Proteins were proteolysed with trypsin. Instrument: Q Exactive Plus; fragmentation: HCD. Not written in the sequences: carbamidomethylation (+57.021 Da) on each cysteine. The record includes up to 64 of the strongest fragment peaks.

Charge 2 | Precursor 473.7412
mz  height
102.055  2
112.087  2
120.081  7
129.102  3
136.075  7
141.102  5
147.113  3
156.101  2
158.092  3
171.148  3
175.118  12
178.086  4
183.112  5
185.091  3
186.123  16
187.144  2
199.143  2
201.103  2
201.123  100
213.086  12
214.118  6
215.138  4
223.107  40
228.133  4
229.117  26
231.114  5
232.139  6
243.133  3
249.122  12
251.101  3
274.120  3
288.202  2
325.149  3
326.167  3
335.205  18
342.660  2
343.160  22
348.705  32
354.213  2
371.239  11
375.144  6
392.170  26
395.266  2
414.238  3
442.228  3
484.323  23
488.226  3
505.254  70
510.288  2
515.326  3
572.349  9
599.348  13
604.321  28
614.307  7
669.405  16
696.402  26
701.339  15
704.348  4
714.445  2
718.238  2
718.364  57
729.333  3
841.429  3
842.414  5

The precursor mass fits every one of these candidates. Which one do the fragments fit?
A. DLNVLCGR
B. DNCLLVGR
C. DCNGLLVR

Option A. b and y ions that find a matching peak: 9 for A, 2 for B and 1 for C.

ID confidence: confident, 99%
Peak labels: 175.118 y1 +R, 232.139 y2 +G, 392.170 y3 +C, 505.254 y4 +L, 604.321 y5 +V, 718.364 y6 +N, 229.117 b2 +DL, 343.160 b3 +N, 442.228 b4 +V, 158.092 y1-NH3, 375.144 y3-NH3, 488.226 y4-NH3, 701.339 y6-NH3, 325.149 b3-H2O, 201.123 a2, 186.123 internal NV-CO, 214.118 internal NV, 228.133 internal LN, 274.120 internal LC, 112.087 immonium R-NH3